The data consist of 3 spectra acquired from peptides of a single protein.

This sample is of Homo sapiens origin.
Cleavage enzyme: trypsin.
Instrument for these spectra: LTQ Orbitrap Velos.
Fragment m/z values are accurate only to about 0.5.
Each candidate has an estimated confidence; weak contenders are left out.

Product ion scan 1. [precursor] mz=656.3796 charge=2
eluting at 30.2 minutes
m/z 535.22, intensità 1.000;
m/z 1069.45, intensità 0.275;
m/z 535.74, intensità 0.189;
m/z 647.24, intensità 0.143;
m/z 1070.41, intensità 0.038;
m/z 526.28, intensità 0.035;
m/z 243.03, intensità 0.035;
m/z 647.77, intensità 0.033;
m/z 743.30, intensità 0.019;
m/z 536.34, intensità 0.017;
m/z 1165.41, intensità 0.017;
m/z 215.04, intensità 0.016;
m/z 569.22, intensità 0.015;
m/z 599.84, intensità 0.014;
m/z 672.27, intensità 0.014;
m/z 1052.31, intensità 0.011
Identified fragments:
ion	m/z
y10²⁺	535.22
y10	1069.45
precursor-H2O²⁺	647.24
y10+i	1070.41
y10-H2O²⁺	526.28
y7	743.30
b11	1165.41
a2	215.04
b5	569.22
y6	672.27
Shortlist:
* LEPTQADIALLK	99%

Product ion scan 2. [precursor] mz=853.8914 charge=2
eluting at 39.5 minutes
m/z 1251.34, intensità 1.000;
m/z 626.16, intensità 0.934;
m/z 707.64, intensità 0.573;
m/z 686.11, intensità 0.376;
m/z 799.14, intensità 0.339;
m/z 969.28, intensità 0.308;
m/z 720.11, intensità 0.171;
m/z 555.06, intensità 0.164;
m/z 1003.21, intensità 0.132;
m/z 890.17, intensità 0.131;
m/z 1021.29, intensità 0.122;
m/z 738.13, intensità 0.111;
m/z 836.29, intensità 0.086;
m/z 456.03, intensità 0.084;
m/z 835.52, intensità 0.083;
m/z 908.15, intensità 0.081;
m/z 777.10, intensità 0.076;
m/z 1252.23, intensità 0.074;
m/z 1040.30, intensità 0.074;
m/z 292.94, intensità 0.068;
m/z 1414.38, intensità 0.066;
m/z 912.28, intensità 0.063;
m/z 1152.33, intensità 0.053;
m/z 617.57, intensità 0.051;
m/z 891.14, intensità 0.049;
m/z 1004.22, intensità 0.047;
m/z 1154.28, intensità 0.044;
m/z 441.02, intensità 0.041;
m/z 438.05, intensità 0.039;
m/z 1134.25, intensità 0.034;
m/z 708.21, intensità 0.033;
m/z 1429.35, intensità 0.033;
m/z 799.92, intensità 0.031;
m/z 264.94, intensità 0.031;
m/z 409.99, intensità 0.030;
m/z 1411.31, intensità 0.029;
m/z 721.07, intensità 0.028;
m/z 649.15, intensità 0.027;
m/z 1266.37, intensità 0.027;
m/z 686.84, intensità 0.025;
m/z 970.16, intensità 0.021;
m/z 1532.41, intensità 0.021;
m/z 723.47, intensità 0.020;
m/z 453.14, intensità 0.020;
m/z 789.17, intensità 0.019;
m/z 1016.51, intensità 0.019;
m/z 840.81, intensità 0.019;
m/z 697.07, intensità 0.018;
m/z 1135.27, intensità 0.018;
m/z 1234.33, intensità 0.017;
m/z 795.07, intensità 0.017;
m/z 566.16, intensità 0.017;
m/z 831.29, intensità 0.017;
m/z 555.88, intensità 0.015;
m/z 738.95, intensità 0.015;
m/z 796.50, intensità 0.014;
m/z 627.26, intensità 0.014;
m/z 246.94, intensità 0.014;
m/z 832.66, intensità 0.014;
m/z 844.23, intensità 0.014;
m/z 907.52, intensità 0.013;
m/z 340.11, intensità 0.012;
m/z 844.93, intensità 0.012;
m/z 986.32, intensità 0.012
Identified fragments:
ion	m/z
y11	1251.34
y11²⁺	626.16
y12²⁺	707.64
y5	686.11
y6	799.14
y8	969.28
b6-H2O	720.11
y4	555.06
b9-H2O	1003.21
b8-H2O	890.17
b9	1021.29
b6	738.13
b3	456.03
b8	908.15
b7-H2O	777.10
y11+i	1252.23
y9	1040.30
b2	292.94
y12	1414.38
y7	912.28
b10	1152.33
y10	1154.28
y3	441.02
b3-H2O	438.05
b10-H2O	1134.25
b12	1429.35
a2	264.94
b12-H2O	1411.31
b5-H2O	649.15
b11	1266.37
y8+i	970.16
b13	1532.41
y4+i	555.88
b6+i	738.95
Shortlist:
* EYYPNAGLIMNYCR	99%

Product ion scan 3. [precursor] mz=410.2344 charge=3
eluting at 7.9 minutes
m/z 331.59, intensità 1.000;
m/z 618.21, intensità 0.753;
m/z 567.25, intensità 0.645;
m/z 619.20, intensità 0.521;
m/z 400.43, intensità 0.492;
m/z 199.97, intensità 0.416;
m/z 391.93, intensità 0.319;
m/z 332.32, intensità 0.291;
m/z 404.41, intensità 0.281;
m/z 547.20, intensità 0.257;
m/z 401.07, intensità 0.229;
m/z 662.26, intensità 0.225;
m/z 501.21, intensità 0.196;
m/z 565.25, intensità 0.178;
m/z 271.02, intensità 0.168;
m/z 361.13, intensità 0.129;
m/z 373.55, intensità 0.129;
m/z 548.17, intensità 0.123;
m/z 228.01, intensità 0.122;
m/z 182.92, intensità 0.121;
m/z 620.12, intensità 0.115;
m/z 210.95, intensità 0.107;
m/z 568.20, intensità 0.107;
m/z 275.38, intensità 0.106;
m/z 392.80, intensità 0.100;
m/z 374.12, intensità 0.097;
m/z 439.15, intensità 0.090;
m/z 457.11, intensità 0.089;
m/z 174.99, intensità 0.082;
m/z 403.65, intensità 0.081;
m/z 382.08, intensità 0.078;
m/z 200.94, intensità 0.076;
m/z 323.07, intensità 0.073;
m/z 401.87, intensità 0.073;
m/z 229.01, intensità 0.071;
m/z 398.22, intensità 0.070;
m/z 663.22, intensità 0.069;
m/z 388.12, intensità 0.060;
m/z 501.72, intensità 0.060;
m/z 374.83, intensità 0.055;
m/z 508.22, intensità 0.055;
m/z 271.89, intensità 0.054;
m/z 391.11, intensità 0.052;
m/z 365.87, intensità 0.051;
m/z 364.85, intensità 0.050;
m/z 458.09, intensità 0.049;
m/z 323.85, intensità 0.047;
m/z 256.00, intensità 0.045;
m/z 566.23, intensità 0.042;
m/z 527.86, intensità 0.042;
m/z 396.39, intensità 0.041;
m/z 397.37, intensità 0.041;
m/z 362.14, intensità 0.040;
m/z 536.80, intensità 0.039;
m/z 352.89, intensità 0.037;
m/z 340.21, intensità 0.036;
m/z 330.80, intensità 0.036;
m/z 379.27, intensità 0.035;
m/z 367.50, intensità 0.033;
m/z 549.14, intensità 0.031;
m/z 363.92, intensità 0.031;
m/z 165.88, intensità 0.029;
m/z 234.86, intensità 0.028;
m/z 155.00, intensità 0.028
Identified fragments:
ion	m/z
y6²⁺	331.59
b5	567.25
a2	199.97
precursor-H2O³⁺	404.41
y6	662.26
y9²⁺	501.21
y5	565.25
b7²⁺	361.13
b2	228.01
b5+i	568.20
b4	439.15
y1	174.99
y6+i	663.22
y4	508.22
y5+i	566.23
Shortlist:
* ARPNKPGVYAR	98%

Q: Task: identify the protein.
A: Apolipoprotein(a) (LPA, P08519).